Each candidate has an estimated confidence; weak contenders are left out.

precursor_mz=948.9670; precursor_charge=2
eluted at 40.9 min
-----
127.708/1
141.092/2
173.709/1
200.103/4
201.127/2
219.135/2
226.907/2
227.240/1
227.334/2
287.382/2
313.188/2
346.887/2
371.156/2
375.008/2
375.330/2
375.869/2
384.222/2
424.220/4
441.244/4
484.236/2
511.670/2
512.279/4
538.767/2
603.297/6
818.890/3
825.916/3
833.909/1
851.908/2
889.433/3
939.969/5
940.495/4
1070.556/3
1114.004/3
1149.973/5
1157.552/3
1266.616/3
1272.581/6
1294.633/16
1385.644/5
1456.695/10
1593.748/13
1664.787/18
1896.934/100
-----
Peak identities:
ion	m/z
y(6)	603.30
y(11)	1157.55
y(12) +D	1272.58
y(13) +L	1385.64
y(14) +A	1456.70
b(3) +GAA	200.10
b(5) +QL	441.24
b(6) +A	512.28
b(11)	1070.56
b(13) +SH	1294.63
b(16) +PSD	1593.75
b(17) +A	1664.79
b(18)(2+) +L	889.43
b(5)-NH3	424.22
precursor-H2O(2+)	939.97
precursor	1896.93
internal AQL	313.19
internal PSDA	371.16
internal AAQL	384.22
internal PSDAL	484.24
Hits:
- GAAQLALDKSDSHPSDALT [secure]
Intensity explained: 81%; Bonds covered: 10 of 18; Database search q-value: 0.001; From protein: Very long-chain specific acyl-CoA dehydrogenase, mitochondrial (ACADVL, P49748); Residues: 43-61; Taxon: Homo sapiens; Precursor neutral mass: 1895.919 Da; Residues the ladder does not order: G1-A3, Q4-L5, K9-D11, S12-H13, P14-D16

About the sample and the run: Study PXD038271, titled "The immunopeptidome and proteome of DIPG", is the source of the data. The material is from Homo sapiens. Immunopeptidomics of patient-derived diffuse intrinsic pontine glioma (DIPG) cell lines to find HLA class I-presented peptide targets for immunotherapy. Four HLA-A*02:01-positive cell lines were lysed and HLA complexes captured sequentially, first with the anti-HLA-A2 antibody BB7.2, then with the pan class I antibody W6/32, giving one run per antibody per line. Sample details: strain: SU-DIPG35; material: cultured cells; health: diffuse intrinsic pontine glioma; medium: tumor stem medium; extract: HLA-A2 peptide pull-down (BB7.2); method: Q Exactive Plus, nanoLC-MS/MS DDA. These are peptides measured without any protease digest.